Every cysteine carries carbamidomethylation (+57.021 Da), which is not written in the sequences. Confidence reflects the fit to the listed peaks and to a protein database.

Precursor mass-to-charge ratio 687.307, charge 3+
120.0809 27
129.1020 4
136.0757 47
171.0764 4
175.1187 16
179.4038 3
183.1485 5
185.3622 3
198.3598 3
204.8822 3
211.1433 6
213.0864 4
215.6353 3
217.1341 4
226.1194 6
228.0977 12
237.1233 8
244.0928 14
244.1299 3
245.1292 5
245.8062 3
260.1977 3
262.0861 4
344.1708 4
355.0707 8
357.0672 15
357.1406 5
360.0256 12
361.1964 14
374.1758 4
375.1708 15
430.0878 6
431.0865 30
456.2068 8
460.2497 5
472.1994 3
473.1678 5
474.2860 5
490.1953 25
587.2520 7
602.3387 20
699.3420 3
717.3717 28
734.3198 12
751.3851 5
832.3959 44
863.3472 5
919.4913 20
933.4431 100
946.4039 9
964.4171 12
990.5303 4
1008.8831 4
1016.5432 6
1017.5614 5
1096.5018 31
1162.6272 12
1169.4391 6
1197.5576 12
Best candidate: M(+15.99)NLDPFETYTDDQIWR
P(correct): 99%
Other candidates: n/a
Elemental formula: C91H130N22O31S | Monoisotopic mass: 2058.8993 Da | Share of listed intensity explained: 67% | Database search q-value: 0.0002
Peak assignments: 175.1187 y(1) +R; 361.1964 y(2) +W; 474.2860 y(3) +I; 602.3387 y(4) +Q; 717.3717 y(5) +D; 832.3959 y(6) +D; 933.4431 y(7) +T; 1096.5018 y(8) +Y; 1197.5576 y(9) +T; 262.0861 b(2) +M(+15.99)N; 375.1708 b(3) +L; 490.1953 b(4) +D; 587.2520 b(5) +P; 734.3198 b(6) +F; 863.3472 b(7) +E; 964.4171 b(8) +T; 344.1708 y(2)-NH3; 473.1678 b(4)-NH3; 946.4039 b(8)-H2O; 213.0864 DP internal; 217.1341 PF-CO internal; 244.0928 DQ internal; 245.1292 PF internal; 120.0809 immonium F; 136.0757 immonium Y

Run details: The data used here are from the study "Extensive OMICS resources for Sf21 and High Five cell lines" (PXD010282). The study's record names Spodoptera frugiperda and Trichoplusia ni. Recorded for this sample: strain: High Five; material: cells; extract: tryptic peptides, high pH reversed-phase prefractionated; method: MaxQuant Andromeda peak list, HCD FTMS. The enzyme used for digestion was trypsin. Fragment peaks have been charge-reduced to 1+ wherever their charge could be determined.